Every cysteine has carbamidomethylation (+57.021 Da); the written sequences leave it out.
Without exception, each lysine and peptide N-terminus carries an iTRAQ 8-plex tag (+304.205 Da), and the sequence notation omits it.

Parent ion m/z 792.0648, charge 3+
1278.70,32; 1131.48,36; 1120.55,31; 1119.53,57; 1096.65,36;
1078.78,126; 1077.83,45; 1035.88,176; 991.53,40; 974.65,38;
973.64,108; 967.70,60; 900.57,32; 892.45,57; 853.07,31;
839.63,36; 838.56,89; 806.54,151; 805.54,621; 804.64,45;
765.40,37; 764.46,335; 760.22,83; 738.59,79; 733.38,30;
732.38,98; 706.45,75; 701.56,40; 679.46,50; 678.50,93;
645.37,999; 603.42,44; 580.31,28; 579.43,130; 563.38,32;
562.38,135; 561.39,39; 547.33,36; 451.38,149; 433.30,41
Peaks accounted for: 451.38 (y1 +K), 579.43 (y2 +Q), 678.50 (y3 +V), 838.56 (y4 +C), 967.70 (y5 +E), 1096.65 (y6 +E), 701.56 (y9(2+) +GTM(ox)), 892.45 (y13(2+)), 433.30 (b1 +Q), 706.45 (b4 +SAD), 805.54 (b5 +V), 973.64 (b7 +PA), 1278.70 (b10 +GTM(ox)), 561.39 (y2-H2O), 562.38 (y2-NH3), 760.22 (b12-H2O(2+)), 580.31 (y2 iso1), 679.46 (y3 iso1), 806.54 (b5 iso1), 839.63 (y4 iso1), 974.65 (b7 iso1)
Best hit: QSADVPAGTM(ox)EECVQK 0.99
Mods: oxidation on M10 | Chemical formula: C84[13C]14H164N26[15N]2O35S2 | Calculated mass: 2373.1766 Da | Precursor mass error: -1.7 ppm | Matched intensity: 47% | Backbone bonds with an ion: 11 of 15 | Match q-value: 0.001 | Precursor neutral mass: 2373.173 Da | Residues whose order the peaks leave open: S2-A3, P6-A7, G8-M10

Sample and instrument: Biological source: Rattus rattus. Sample details: material: INS-1E insulinoma cells; strain: INS-1E. Digestion: trypsin. Tandem mass spectra were obtained on LTQ Orbitrap Velos by means of CID fragmentation. Fragment m/z values are accurate only to about 0.5.